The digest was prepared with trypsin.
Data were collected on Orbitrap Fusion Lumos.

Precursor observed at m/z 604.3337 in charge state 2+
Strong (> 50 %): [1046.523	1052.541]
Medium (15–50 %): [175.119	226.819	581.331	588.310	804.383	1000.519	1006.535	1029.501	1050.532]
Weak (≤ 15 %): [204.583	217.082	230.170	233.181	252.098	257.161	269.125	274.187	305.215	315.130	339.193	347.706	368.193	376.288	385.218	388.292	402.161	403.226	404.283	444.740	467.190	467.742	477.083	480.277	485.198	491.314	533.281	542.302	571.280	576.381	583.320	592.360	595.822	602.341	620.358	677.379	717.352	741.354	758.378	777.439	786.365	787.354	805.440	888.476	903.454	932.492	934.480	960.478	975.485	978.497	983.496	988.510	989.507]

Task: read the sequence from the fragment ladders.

Precursor (2+) at m/z 604.3337: neutral mass 1206.653 Da.

y series, reading in from the C-terminus, initial value water plus a proton (19.018):
y1 175.119: +156.101 = R
y2 274.187: +99.068 = V
y3 403.226: +129.039 = a mass that would fit E
y5 588.310: +185.084 = a mass that would fit A + N, or G + Q
y6 717.352: +129.042 = E
y7 804.383: +87.031 = S
Taking the last y ion from MH+ leaves 403.28 = V with the terminal +304.21

b ladder from the N-terminus, baseline proton = 1.007:
b1 404.283: +403.276 = V with the terminal +304.21
b2 491.314: +87.031 = S
b3 620.358: +129.044 = E
b4 677.379: +57.021 = G
b5 805.440: +128.061 = Q
b6 934.480: +129.040 = a mass that would fit E
MH+ - H2O - last b ion: 255.17 = a mass that would fit R + V

Result: (+304.21)-VSEGQ(129.040 Da)VR, incomplete where a mass is shown.

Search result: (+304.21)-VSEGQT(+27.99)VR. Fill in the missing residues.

T(+27.99) weighs 129.043, for the gap of 129.040.
The whole peptide comes to 1206.653 Da, against 1206.653 measured.

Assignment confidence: 90%
Peak annotations:
y1 175.119
y2-NH3 257.161
y2 274.187
tag ion 305.215
internal EGQ 315.130
a1 376.288
y3-H2O 385.218
internal SEGQ 402.161
y3 403.226
b1 404.283
b2 491.314
y5-NH3 571.280
y5 588.310
a3 592.360
precursor-NH3(2+) 595.822
b3-H2O 602.341
b3 620.358
b4 677.379
y6 717.352
a5 777.439
y7-NH3 787.354
y7 804.383
b5 805.440
b6 934.480